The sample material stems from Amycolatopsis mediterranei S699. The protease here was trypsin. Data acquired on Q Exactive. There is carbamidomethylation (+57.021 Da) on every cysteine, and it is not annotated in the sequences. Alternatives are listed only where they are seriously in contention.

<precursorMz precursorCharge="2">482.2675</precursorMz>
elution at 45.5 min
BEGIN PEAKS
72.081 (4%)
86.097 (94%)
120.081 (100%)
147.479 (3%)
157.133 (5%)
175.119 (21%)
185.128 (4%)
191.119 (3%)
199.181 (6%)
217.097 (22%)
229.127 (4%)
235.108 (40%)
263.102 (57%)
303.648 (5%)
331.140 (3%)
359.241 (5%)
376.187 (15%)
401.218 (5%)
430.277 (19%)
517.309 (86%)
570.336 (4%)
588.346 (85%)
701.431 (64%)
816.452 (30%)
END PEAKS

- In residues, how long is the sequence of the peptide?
  Length: 9 residues.

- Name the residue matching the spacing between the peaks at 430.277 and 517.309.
  For a gap of 87.032, the match is serine (S), with residue mass 87.032.

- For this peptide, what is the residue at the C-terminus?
  Arginine, R.

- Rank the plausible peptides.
  #1 FDLASALAR - 99%

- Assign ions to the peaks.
  86.097 L/I immonium; 120.081 F immonium; 157.133 internal LA-CO; 175.119 y1; 185.128 internal LA; 229.127 y2-NH3; 235.108 a2; 263.102 b2; 359.241 y3; 376.187 b3; 430.277 y4; 517.309 y5; 570.336 y6-H2O; 588.346 y6; 701.431 y7; 816.452 y8